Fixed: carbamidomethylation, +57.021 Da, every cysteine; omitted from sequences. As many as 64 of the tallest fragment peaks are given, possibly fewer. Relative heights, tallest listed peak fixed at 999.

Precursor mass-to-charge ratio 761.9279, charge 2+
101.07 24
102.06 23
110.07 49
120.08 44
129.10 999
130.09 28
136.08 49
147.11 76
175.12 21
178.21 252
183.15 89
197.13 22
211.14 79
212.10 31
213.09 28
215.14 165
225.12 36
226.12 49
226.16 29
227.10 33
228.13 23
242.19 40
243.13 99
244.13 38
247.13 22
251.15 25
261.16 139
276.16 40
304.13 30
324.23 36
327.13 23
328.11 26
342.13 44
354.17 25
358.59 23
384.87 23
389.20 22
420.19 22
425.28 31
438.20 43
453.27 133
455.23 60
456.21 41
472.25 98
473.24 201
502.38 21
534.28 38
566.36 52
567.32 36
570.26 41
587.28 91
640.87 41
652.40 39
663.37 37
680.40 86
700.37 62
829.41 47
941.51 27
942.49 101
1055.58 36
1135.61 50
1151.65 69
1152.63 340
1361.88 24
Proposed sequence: EIKPILELNPN(+0.98)NK - 90%; alternatively EIKPILELNPNN(+0.98)K - 5%
Calculated mass: 1521.8403 Da; Error: +0.6 ppm; Share of listed intensity explained: 65%; Backbone bonds with an ion: 10 of 12; Precursor neutral mass: 1521.841 Da; Order not fixed by the main ion series: E1-I2, P10-N11
Peak identities, assuming the first: 129.10 (y(1)-H2O), 1152.63 (y(10)), 473.24 (y(4)), 215.14 (a(2)), 261.16 (y(2)), 453.27 (int PILE), 942.49 (y(8)), 243.13 (b(2)), 587.28 (y(5)), 680.40 (int PILELN), 147.11 (y(1)), 700.37 (y(6)), 455.23 (y(4)-H2O), 566.36 (int PILEL), 1135.61 (y(10)-NH3), 829.41 (y(7)), 456.21 (y(4)-NH3), 640.87 (y(11) 2+), 570.26 (y(5)-NH3), 244.13 (y(2)-NH3), 324.23 (int PIL), 1055.58 (y(9)), 225.12 (b(2)-H2O), 130.09 (y(1)-NH3), 102.06 (a(1)), 327.13 (int NPN(+0.98))

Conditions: Derived from Borreliella burgdorferi. Conditions of this sample: run type: fraction series; strain: B31-5A4; extract: total proteome, high pH reversed-phase fractionation; fraction: fraction 6.